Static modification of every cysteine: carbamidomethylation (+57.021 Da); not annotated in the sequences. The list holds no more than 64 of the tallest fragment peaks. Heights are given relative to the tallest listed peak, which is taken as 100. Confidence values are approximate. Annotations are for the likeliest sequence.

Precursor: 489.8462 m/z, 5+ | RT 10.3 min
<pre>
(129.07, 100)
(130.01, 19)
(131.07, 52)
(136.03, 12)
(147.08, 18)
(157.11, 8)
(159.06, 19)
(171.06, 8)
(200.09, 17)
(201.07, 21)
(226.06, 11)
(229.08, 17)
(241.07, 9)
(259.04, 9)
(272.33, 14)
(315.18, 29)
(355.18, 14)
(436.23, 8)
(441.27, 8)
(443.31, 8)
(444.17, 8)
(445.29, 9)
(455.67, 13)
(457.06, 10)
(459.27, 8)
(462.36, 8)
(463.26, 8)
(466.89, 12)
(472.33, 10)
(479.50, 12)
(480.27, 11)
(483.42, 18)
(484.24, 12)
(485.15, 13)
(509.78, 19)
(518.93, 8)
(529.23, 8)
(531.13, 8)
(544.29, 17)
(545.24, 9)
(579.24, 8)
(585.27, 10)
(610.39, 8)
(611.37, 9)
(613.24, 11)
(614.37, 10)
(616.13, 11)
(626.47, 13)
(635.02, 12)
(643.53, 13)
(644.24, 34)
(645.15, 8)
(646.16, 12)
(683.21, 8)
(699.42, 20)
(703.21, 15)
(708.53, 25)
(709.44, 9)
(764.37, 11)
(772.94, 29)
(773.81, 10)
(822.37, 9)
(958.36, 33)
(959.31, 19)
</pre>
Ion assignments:
- 147.08: y1+
- 315.18: y3+
- 443.31: y4+
- 544.29: y5+
- 579.24: y11++
- 644.24: y12++
- 708.53: y13++
- 772.94: y14++
- 822.37: y15++
- 159.06: b2+
- 531.13: b5+
- 646.16: b6+
- 703.21: b7+
- 529.23: b15+++
- 129.07: y1-H2O+
- 200.09: y2-H2O+
- 201.07: y2-NH3+
- 131.07: a2+
- 958.36: y9+ or y18++
Best hit: SADKEN(+0.98)GVVEEEAKPSTETKPAK
Confidence: 95%
Mods: deamidation on N6 | Elemental formula: C102H169N27O42 | Calculated mass: 2444.1918 Da | Cleavages seen: 14 of 22 | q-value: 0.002 | Protein match: Recombination repair protein 1 (Rrp1, P27864) | Position in protein: 327-349 | Measured neutral mass: 2444.195 Da | Order not shown by the fragments: S1-A2, D3-E5, A13-P15, S16-E18, P21-A22

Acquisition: Species in the dataset: Drosophila melanogaster and Homo sapiens. Digest: trypsin. Which instrument? Orbitrap Fusion. Fragment m/z values are accurate only to about 0.5.